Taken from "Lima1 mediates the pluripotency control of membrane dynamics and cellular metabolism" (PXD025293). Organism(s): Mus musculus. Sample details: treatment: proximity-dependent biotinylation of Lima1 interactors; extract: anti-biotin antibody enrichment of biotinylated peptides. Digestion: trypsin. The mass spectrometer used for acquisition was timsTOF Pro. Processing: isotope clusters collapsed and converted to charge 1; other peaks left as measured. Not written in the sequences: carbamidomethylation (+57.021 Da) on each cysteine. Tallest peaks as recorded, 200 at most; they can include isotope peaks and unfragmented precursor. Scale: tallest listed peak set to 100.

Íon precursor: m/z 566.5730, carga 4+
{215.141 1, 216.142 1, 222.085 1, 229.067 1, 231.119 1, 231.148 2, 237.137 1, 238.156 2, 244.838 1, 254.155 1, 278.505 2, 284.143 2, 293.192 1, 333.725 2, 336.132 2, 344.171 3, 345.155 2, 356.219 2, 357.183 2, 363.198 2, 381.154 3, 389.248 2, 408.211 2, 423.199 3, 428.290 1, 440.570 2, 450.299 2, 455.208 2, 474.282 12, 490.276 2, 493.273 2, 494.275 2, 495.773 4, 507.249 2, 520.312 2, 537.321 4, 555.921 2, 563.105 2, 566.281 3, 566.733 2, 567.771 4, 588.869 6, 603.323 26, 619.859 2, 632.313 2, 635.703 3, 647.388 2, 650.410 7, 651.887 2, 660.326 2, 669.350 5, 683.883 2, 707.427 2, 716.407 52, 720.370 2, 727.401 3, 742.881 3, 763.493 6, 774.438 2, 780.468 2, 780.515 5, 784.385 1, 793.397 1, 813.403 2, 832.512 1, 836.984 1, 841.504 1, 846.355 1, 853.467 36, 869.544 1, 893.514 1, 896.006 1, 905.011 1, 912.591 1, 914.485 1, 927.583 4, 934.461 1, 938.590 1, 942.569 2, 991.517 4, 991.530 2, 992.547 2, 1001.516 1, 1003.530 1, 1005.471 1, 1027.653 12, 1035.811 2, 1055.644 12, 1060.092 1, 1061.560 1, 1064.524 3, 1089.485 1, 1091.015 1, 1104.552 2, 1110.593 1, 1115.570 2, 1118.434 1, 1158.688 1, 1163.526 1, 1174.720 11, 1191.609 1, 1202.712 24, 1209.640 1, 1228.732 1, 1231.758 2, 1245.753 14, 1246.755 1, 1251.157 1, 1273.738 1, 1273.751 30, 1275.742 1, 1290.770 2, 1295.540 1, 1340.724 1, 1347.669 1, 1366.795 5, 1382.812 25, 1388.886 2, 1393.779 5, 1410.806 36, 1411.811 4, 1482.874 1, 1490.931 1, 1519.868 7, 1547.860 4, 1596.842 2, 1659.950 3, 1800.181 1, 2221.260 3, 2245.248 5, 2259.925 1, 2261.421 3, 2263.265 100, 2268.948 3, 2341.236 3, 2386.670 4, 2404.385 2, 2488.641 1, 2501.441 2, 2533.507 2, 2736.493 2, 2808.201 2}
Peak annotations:
y3 +LWR	474.282
y4 +E	603.323
y5 +L	716.407
y6 +H	853.467
y8 +AH	1061.560
y12	1596.842
b6	780.515
b7 +F	927.583
b8 +Q	1055.644
b9 +F	1202.712
b10 +A	1273.751
b11 +H	1410.806
b12 +H	1547.860
b12^2	774.438
y2-17	344.171
y9-17	1191.609
y10-17^2	660.326
b4-17	537.321
b5-17	650.410
b6-17	763.493
b11-17	1393.779
a8	1027.653
a9	1174.720
a10	1245.753
a11	1382.812
a12	1519.868
precursor	2263.265
int LEL	356.219
int FQF	423.199
int HLEL	493.273
a10 13C	1246.755
b11 13C	1411.811
Candidate: RRQLLLFQFAHHLELWR 0.99
Error: -0.9 ppm
Matched intensity: 70%
Cleavages seen: 10 of 16
Neutral mass: 2262.263 Da
Order not fixed by the main ion series: R1-L5, L15-R17